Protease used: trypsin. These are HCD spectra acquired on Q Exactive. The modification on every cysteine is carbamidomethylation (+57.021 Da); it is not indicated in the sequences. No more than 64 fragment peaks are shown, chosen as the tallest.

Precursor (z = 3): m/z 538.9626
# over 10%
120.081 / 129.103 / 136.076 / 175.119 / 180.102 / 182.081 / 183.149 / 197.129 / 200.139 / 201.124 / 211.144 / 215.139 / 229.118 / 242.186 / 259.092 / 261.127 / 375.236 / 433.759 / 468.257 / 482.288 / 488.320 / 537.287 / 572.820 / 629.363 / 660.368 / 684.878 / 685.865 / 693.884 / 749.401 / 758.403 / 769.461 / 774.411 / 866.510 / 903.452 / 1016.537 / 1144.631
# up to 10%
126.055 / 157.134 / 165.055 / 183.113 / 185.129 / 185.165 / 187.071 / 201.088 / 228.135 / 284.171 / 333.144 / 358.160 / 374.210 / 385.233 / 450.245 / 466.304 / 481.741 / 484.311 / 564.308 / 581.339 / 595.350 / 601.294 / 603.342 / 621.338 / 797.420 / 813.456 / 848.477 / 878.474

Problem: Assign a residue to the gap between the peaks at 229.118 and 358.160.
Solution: The gap comes to 129.042. The residue that fits is glutamate (E), residue mass 129.043.

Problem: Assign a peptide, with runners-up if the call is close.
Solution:
1. VEEIKLENGDISLR - secure

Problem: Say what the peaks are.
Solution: [(201.124, "a2+"), (1016.537, "y9+"), (572.820, "y10++"), (903.452, "y8+"), (229.118, "b2+"), (488.320, "y4+"), (774.411, "y7+"), (758.403, "y13++"), (175.119, "y1+"), (684.878, "y12-H2O++"), (375.236, "y3+"), (660.368, "y6+"), (749.401, "y13-H2O++"), (693.884, "y12++"), (259.092, "EE internal"), (629.363, "y11++"), (1144.631, "y10+"), (242.186, "IK internal"), (564.308, "y10-NH3++"), (603.342, "y5+"), (358.160, "b3+"), (484.311, "EIKL internal")]

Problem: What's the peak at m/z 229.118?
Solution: The ion b2+ accounts for m/z 229.118: the first 2 residues (VE), charge 1+.

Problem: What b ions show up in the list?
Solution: b2 and b3.

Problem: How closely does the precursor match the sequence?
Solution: The computed m/z is 538.9614; the error is therefore +2.2 ppm.